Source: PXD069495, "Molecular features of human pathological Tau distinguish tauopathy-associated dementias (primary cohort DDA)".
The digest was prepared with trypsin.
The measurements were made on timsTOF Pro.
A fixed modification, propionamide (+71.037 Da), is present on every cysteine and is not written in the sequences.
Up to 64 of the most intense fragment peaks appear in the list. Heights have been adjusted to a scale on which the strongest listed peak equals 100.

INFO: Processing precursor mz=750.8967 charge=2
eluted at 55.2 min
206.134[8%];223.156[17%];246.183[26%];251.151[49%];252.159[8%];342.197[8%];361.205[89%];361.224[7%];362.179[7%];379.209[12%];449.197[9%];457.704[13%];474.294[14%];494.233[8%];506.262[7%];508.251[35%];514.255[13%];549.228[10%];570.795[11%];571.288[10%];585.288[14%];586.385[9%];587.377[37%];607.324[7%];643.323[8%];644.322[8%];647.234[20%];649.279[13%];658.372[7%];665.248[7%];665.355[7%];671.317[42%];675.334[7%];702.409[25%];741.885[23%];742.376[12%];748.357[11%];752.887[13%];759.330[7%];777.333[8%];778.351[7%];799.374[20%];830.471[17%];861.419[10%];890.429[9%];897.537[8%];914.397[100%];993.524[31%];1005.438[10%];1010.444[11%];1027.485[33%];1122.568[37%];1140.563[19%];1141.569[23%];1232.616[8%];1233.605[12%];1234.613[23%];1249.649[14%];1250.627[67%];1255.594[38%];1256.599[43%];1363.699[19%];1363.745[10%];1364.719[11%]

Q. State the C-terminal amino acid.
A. K, lysine.

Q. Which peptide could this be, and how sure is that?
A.
  HLQEYQDLLN[Deamidated]VK (98%)

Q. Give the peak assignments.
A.
223.156 → a2
246.183 → y2
251.151 → b2
361.205 → y3
362.179 → b3-NH3
379.209 → b3
449.197 → b7-NH3++
457.704 → b7++
474.294 → y4
508.251 → b4
514.255 → b8++
549.228 → int(QEYQ)
570.795 → b9++
587.377 → y5
643.323 → a5
671.317 → b5
702.409 → y6
741.885 → precursor-H2O++
742.376 → precursor-NH3++
799.374 → b6
830.471 → y7
914.397 → b7
993.524 → y8
1010.444 → b8-NH3
1027.485 → b8
1122.568 → y9
1140.563 → b9
1141.569 → b9 isotope
1232.616 → y10-H2O
1233.605 → y10-NH3
1250.627 → y10
1255.594 → b10
1256.599 → b10 isotope
1363.699 → y11

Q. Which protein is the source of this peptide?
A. Glial fibrillary acidic protein (GFAP, P14136), residues 345 to 356.

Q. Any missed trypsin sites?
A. No missed sites.

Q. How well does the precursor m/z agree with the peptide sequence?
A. The mass error is +11.2 ppm, as the calculated m/z is 750.8883.

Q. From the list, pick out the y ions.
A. y2, y3, y4, y5, y6, y7, y8, y9, y10 and y11.